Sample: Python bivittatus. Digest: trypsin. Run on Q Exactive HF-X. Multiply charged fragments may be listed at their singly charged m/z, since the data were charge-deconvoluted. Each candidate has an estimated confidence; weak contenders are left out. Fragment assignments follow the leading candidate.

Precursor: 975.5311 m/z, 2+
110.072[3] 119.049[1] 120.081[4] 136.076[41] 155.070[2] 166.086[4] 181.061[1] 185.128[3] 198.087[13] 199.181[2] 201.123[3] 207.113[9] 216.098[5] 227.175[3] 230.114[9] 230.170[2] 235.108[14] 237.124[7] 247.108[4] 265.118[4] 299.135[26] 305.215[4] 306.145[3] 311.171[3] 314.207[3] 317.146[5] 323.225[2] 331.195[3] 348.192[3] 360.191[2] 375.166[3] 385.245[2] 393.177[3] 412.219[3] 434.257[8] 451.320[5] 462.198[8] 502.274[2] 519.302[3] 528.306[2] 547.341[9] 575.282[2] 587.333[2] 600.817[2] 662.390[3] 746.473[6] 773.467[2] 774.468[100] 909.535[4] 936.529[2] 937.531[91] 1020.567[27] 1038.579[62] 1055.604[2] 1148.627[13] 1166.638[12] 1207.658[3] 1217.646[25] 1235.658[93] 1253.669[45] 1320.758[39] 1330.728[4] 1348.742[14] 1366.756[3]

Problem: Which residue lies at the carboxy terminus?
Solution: Phenylalanine, i.e. F.

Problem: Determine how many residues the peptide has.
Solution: The peptide has 14 residues.

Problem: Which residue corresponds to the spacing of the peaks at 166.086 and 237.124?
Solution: The gap equals 71.038 and corresponds to alanine (A), which has a residue mass of 71.037.

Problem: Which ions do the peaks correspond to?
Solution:
- 120.081: immonium F
- 136.076: immonium Y
- 166.086: y1
- 185.128: internal-LA
- 198.087: internal-QS-H2O
- 199.181: internal-LL-CO
- 201.123: internal-SL
- 207.113: internal-AY-CO
- 216.098: internal-QS
- 227.175: internal-LL
- 230.114: internal-TQ
- 235.108: internal-AY
- 237.124: y2
- 247.108: internal-YT-H2O
- 265.118: internal-YT
- 299.135: internal-TQS-H2O
- 305.215: intact tag
- 306.145: internal-AYA
- 314.207: internal-SLL
- 317.146: internal-TQS
- 348.192: internal-LAY
- 375.166: internal-YTQ-H2O
- 385.245: internal-SLLA
- 393.177: internal-YTQ
- 434.257: b1
- 547.341: b2
- 746.473: a4
- 774.468: b4
- 909.535: a5
- 937.531: b5
- 1020.567: b6-H2O
- 1038.579: b6
- 1148.627: b7-H2O
- 1166.638: b7
- 1235.658: b8-H2O
- 1253.669: b8
- 1348.742: b9-H2O
- 1366.756: b9

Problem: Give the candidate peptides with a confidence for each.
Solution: {"[TMTpro]-EINIYTQSLLAYAF": "99%"}